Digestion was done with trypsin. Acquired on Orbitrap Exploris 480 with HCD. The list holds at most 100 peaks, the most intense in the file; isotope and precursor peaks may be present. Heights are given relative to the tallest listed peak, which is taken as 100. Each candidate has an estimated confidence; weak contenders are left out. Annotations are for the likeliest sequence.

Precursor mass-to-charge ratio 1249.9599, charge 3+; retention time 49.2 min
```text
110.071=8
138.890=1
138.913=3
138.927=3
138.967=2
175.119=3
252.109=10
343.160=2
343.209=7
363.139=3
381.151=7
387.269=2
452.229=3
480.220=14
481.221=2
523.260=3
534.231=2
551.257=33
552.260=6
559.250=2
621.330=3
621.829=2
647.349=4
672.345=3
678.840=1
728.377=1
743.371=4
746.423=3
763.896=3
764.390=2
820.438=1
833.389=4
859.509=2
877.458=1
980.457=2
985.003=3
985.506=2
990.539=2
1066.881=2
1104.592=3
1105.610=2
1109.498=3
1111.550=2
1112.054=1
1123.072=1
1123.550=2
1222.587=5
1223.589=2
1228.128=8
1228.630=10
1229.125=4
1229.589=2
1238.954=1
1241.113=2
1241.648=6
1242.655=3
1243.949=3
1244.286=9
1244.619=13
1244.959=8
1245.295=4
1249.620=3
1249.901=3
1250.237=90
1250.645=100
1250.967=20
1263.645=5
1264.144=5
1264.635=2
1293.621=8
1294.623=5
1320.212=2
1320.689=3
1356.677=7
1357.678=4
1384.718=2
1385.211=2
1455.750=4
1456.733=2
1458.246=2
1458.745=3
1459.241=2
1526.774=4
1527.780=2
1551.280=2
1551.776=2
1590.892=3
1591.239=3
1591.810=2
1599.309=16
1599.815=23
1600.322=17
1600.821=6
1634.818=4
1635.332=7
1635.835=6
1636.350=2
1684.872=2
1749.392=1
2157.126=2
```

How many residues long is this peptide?
A total of 33 residues.

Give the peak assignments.
| m/z | ion |
|---|---|
| 110.071 | imm. H |
| 175.119 | y(1)+ |
| 252.109 | b(2)+ |
| 343.160 | NEV internal |
| 363.139 | b(3)-H2O+ |
| 381.151 | b(3)+ |
| 387.269 | y(3)+ |
| 480.220 | b(4)+ |
| 481.221 | b(4)+ isotope |
| 523.260 | a(5)+ |
| 534.231 | b(5)-NH3+ |
| 551.257 | b(5)+ |
| 552.260 | b(5)+ isotope |
| 559.250 | PGQFE internal |
| 621.330 | y(10)++ |
| 621.829 | y(10)++ isotope |
| 647.349 | y(5)+ |
| 678.840 | y(11)++ |
| 728.377 | y(12)++ |
| 743.371 | b(14)-H2O++ |
| 746.423 | y(6)+ |
| 763.896 | y(13)++ |
| 820.438 | y(14)++ |
| 833.389 | b(8)+ |
| 859.509 | y(7)+ |
| 877.458 | y(15)++ |
| 980.457 | b(9)+ |
| 985.003 | y(17)++ |
| 985.506 | y(17)++ isotope |
| 990.539 | y(8)+ |
| 1104.592 | y(9)+ |
| 1109.498 | b(10)+ |
| 1111.550 | b(20)++ |
| 1112.054 | b(20)++ isotope |
| 1123.072 | y(19)++ |
| 1222.587 | b(11)+ |
| 1223.589 | b(11)+ isotope |
| 1228.128 | y(21)++ |
| 1228.630 | y(21)++ isotope |
| 1229.125 | y(21)++ 2nd isotope |
| 1241.648 | y(10)+ |
| 1242.655 | y(10)+ isotope |
| 1243.949 | parent-H2O+++ |
| 1244.286 | parent-NH3+++ |
| 1244.619 | parent-NH3+++ isotope |
| 1244.959 | parent-NH3+++ 2nd isotope |
| 1245.295 | parent-NH3+++ 3rd isotope |
| 1263.645 | y(22)++ |
| 1264.144 | y(22)++ isotope |
| 1293.621 | b(12)+ |
| 1294.623 | b(12)+ isotope |
| 1356.677 | y(11)+ |
| 1357.678 | y(11)+ isotope |
| 1384.718 | y(24)++ |
| 1385.211 | y(24)++ isotope |
| 1455.750 | y(12)+ |
| 1458.246 | y(25)++ |
| 1458.745 | y(25)++ isotope |
| 1459.241 | y(25)++ 2nd isotope |
| 1526.774 | y(13)+ |
| 1527.780 | y(13)+ isotope |
| 1551.280 | b(28)++ |
| 1551.776 | b(28)++ isotope |
| 1599.309 | y(28)++ |
| 1599.815 | y(28)++ isotope |
| 1600.322 | y(28)++ 2nd isotope |
| 1600.821 | y(28)++ 3rd isotope |
| 1634.818 | y(29)++ |
| 1635.332 | y(29)++ isotope |
| 1635.835 | y(29)++ 2nd isotope |
| 1636.350 | y(29)++ 3rd isotope |

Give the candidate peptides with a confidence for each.
HNEVAPGQFEIAPIFESQNLAVDHNMLVMEVLR
P(correct): 0.99